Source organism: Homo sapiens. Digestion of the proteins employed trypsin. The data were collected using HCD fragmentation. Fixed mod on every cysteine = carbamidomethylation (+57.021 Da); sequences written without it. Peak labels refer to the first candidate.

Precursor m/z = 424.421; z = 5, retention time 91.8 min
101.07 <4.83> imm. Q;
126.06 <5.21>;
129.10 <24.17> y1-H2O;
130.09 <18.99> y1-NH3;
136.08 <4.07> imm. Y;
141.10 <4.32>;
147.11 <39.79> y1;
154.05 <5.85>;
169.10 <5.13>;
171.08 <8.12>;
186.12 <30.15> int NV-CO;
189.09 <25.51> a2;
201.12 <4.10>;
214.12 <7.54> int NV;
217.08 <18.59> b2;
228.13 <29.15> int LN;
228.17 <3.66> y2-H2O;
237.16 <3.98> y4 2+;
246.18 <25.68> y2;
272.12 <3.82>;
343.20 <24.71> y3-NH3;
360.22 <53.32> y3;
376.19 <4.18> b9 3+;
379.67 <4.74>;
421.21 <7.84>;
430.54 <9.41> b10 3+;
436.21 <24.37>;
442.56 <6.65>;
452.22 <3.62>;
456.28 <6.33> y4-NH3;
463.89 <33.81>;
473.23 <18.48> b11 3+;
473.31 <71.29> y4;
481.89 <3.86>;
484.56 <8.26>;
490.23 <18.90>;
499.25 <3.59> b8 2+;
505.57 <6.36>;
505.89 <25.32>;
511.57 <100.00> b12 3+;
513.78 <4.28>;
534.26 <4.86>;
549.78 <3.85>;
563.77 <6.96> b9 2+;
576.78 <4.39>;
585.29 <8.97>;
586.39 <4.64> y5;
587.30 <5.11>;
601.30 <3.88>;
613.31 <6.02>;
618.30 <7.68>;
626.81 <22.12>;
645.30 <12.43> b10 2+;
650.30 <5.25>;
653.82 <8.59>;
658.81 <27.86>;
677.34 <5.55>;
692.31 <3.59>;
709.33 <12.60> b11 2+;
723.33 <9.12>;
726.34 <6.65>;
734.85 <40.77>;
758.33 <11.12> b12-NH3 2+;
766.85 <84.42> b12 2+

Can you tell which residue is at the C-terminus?
Lysine, symbol K.

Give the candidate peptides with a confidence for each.
  SEM(+15.99)ARHLREYQDLLNVK (99%)

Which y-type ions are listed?
y1, y2, y3, y4 and y5.

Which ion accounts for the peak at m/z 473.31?
The identity of the m/z 473.31 peak is y4: the last 4 residues (LNVK), charge 1+.